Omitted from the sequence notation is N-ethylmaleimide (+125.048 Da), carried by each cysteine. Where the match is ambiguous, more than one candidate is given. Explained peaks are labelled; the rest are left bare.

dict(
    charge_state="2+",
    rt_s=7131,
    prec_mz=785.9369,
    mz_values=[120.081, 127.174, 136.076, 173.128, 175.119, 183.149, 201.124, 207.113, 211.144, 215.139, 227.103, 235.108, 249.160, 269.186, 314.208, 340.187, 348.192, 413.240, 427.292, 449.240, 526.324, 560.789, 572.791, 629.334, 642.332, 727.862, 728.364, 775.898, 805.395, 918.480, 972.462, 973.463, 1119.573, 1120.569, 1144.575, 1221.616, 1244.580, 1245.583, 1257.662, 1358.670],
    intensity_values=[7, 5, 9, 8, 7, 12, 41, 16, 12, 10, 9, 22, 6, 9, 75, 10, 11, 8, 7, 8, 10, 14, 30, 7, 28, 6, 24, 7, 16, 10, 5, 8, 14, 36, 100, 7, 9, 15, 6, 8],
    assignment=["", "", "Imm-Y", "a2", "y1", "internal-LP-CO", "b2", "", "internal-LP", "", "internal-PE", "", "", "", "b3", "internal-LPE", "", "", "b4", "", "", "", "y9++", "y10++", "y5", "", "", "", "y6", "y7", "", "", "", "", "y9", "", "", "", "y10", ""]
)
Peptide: SLLLPELYPNQQR (99%)
PTMs: none; Precursor error: +4.9 ppm; Explained intensity: 59%; Taxon: Drosophila melanogaster; Measured neutral mass: 1569.859 Da; Residues whose order the peaks leave open: S1-L2, P5-E6, P9-Q12

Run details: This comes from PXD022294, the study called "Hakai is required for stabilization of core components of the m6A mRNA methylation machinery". Sample from Drosophila melanogaster. Experimental condition: strain: S2R+; material: cells; silac mix: Hakai knockdown (heavy) vs lacZ control knockdown (light), forward. Proteins were proteolysed with trypsin. Acquired on Q Exactive Plus with HCD.